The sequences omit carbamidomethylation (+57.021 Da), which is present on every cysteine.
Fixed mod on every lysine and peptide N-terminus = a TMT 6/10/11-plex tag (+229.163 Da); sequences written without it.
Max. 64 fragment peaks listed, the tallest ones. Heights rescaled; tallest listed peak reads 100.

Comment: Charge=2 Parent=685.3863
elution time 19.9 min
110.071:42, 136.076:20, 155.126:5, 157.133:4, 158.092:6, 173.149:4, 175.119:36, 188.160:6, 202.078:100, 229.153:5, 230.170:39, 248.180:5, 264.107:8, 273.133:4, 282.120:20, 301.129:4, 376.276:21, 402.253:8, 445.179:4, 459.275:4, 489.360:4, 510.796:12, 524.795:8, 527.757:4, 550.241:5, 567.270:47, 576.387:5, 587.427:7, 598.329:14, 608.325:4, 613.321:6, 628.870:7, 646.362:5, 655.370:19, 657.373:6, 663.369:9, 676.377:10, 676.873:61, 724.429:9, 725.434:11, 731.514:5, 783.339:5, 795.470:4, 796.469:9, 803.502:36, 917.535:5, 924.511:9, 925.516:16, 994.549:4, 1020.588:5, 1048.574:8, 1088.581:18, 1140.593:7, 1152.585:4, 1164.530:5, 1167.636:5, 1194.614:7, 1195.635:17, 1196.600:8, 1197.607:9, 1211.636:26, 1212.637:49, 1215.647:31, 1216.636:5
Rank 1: KTDNMFR (highly likely, 90%)
Molecular formula: C54[13C]8H102N14[15N]2O16S; Theoretical neutral mass: 1368.7590 Da; Precursor mass error: -0.7 ppm; Bond coverage: 5 of 6; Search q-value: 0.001; Precursor neutral mass: 1368.758 Da; Residues the ladder does not order: T2-D3
Peak assignments: 676.873 -> parent-NH3++, 567.270 -> y4, 230.170 -> whole tag, 803.502 -> b3, 175.119 -> y1, 598.329 -> b6++, 676.377 -> parent-H2O++, 1048.574 -> b5, 524.795 -> b5++, 587.427 -> b1, 158.092 -> y1-NH3, 917.535 -> b4, 783.339 -> y6, 550.241 -> y4-NH3, 1020.588 -> a5, 459.275 -> b4++

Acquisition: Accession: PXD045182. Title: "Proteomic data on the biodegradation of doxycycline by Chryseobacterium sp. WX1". Organism of origin: Chryseobacterium sp. P567. Proteins were proteolysed with trypsin. Tandem mass spectra were obtained on Orbitrap Exploris 480 by means of HCD fragmentation.